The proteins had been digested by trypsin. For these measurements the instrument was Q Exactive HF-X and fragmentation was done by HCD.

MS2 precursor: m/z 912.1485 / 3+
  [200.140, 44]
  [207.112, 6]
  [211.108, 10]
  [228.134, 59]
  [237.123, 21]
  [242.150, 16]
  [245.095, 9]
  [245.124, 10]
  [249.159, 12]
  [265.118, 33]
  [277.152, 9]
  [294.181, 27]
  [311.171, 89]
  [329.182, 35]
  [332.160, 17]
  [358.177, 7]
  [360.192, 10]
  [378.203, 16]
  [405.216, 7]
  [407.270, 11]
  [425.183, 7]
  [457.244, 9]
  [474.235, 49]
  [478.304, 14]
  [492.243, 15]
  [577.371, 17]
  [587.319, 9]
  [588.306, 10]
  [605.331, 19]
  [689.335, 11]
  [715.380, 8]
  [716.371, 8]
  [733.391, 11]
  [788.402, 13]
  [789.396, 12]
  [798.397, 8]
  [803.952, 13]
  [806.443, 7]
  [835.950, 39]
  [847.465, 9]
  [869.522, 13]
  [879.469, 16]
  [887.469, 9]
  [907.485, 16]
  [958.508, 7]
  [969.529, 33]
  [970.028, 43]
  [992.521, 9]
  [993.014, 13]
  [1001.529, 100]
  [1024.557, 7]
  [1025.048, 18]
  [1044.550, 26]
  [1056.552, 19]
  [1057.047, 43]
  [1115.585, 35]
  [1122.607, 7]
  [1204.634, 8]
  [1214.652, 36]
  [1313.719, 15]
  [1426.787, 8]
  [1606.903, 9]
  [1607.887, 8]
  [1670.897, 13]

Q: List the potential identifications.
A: NLTYLQPFSPM(ox)LVVAHTNDVALFK, 0.99

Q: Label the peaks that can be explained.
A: y18++ (1001.529); b3-H2O (311.171); b2 (228.134); b4-H2O (474.235); a2 (200.140); y18-CH4SO++ M+1 (970.028); y19-NH3++ (1057.047); y15++ (835.950); y11 (1214.652); b3 (329.182); y10 (1115.585); int TY (265.118); y18-CH4SO++ (969.529); y2 (294.181); y9 (1044.550); int TY-CO (237.123); b5 (605.331); y19-H2O++ (1056.552); int PFS (332.160); y5 (577.371); y8 (907.485); y16++ (879.469); int LTY (378.203); int LQ (242.150); y12 (1313.719); b4 (492.243); y4 (478.304); y15-CH4SO++ (803.952); y15 (1670.897); y18-NH3++ (993.014); int PFSPM(ox)L (689.335); y3 (407.270); b6 (733.391); b5-NH3 (588.306); int M(ox)LV (360.192); b2-NH3 (211.108); y15-CH4SO (1606.903); y16-CH4SO++ (847.465); y2-NH3 (277.152); b5-H2O (587.319); y18-H2O++ (992.521); int PM(ox) (245.095); b6-H2O (715.380); b6-NH3 (716.371); y13 (1426.787); int YLQ (405.216); int PM(ox)L (358.177); y7 (806.443)

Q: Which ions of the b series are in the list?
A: b2, b3, b4, b5 and b6.

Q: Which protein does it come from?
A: Spondin domain-containing protein (Esi_0057_0084, D7G4K4), residues 28 to 51.

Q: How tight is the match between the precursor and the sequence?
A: Theoretical m/z = 912.1473, thus error = +1.3 ppm.

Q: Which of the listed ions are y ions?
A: y2, y3, y4, y5, y7, y8, y9, y10, y11, y12, y13, y15, y16 and y18.